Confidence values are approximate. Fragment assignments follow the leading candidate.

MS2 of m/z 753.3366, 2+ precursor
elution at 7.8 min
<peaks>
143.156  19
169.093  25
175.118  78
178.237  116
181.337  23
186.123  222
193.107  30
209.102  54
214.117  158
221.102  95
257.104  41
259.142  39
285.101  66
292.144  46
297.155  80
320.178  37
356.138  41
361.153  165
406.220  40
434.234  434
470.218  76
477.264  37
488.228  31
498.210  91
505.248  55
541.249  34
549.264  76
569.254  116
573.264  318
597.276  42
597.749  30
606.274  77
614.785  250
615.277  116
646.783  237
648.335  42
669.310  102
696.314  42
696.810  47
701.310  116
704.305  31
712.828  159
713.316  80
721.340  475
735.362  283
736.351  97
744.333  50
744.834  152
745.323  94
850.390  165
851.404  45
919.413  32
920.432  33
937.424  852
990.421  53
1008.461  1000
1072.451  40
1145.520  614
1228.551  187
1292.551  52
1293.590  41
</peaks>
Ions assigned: 175.12 y1, 434.23 y4, 549.26 y5, 648.34 y6, 735.36 y7, 850.39 y8, 937.42 y9, 1008.46 y10, 1145.52 y11, 573.26 y11^2, 1292.55 y12, 646.78 y12^2, 696.31 y13^2, 214.12 b2, 361.15 b3, 498.21 b4, 569.25 b5, 1072.45 b10, 259.14 y2-17, 919.41 y9-18, 1228.55 y12-64, 614.79 y12-64^2, 297.16 b3-64, 505.25 b5-64, 186.12 a2, 470.22 a4, 721.34 parent-64^2, 744.33 parent-18^2, 744.83 parent-17^2, 209.10 internal HA, 285.10 internal M[Oxidation]H, 356.14 internal M[Oxidation]HA, 696.81 y13^2 isotope
Possible peptides: {"NVM[Oxidation]HASDSVDSATR": "high"}
Elemental formula: C58H96N20O25S
Calculated monoisotopic mass: 1504.6576 Da
Precursor mass error: +0.7 ppm
Share of listed intensity explained: 80%
Bond coverage: 11 of 13
Stretches of unproven order: S11-T13

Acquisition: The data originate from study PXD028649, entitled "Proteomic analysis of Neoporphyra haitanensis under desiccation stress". The material is from Pyropia haitanensis. Recorded for this sample: material: thalli; treatment: hydrated (control). The digesting enzyme was trypsin. Which instrument and fragmentation? Orbitrap Fusion Lumos and HCD.